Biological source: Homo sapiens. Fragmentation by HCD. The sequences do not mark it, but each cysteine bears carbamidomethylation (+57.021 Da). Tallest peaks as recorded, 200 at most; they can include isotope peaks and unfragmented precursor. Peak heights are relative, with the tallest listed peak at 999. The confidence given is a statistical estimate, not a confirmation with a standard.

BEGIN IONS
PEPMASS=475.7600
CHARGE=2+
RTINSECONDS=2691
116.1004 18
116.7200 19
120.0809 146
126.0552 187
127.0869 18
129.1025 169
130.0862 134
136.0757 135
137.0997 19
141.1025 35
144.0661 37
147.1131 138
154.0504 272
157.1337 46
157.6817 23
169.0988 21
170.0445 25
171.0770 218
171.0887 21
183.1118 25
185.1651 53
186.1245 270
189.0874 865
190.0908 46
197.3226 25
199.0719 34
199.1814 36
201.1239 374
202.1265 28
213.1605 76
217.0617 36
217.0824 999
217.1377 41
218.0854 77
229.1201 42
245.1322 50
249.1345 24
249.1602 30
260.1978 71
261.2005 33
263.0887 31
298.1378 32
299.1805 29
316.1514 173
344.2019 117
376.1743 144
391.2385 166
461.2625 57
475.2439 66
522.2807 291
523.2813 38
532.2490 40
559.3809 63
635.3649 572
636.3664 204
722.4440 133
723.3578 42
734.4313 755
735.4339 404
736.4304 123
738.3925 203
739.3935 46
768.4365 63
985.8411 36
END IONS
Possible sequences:
- SEVLMMIK: 0.90
Modifications: none | Formula: C41H75N9O12S2 | Calculated monoisotopic mass: 949.4977 Da | Mass error: +8.2 ppm | Source protein: Protein CutA (CUTA, O60888) | Precursor neutral mass: 949.505 Da | Residues the ladder does not order: S1-E2
Fragment ions: y1-H2O (129.1025), y1-NH3 (130.0862), y1 (147.1131), int. VL-CO (185.1651), a2 (189.0874), a2 M+1 (190.0908), b2-H2O (199.0719), int. EV-CO (201.1239), int. EV-CO M+1 (202.1265), int. VL (213.1605), b2 (217.0824), int. LM-CO (217.1377), b2 M+1 (218.0854), int. EV (229.1201), int. LM (245.1322), y2 (260.1978), int. MM (263.0887), b3-H2O (298.1378), b3 (316.1514), int. VLM (344.2019), int. LMM (376.1743), y3 (391.2385), int. VLMM (475.2439), y4 (522.2807), y4 M+1 (523.2813), y5 (635.3649), y5 M+1 (636.3664), y6 (734.4313), y6 M+1 (735.4339), y6 M+2 (736.4304)